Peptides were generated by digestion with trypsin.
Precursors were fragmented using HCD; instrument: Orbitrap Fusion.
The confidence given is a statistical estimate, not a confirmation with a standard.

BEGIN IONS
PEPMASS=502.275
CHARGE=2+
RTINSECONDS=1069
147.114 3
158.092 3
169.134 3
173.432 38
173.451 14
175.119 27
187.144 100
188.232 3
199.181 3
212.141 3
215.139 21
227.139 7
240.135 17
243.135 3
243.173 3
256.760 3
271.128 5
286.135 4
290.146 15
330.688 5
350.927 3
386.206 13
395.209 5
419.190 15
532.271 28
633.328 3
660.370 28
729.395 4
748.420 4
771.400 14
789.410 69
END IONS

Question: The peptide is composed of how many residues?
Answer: Residues: 8.

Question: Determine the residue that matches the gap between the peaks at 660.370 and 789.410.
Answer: The step is 129.040; glutamate (E) has residue mass 129.043 and matches it.

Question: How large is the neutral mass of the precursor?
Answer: In daltons, 1002.535, from (m/z − 1.00728) × 2.

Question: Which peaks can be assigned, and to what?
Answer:
m/z 175.119: y1 +R
m/z 290.146: y2 +D
m/z 419.190: y3 +E
m/z 532.271: y4 +I
m/z 660.370: y5 +K
m/z 330.688: y5²⁺
m/z 789.410: y6 +E
m/z 395.209: y6²⁺
m/z 215.139: b2 +TI
m/z 158.092: y1-NH3
m/z 771.400: y6-H2O
m/z 386.206: y6-H2O²⁺
m/z 187.144: a2
m/z 243.135: internal IE

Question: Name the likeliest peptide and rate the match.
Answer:
1. TIEKIEDR - 99%

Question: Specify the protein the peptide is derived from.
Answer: ATP-dependent DNA helicase PcrA (pcrA, Q18D66), residues 421 to 428.

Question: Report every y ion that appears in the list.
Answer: y1, y2, y3, y4, y5 and y6.

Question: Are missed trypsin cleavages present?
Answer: 1 missed: after K4.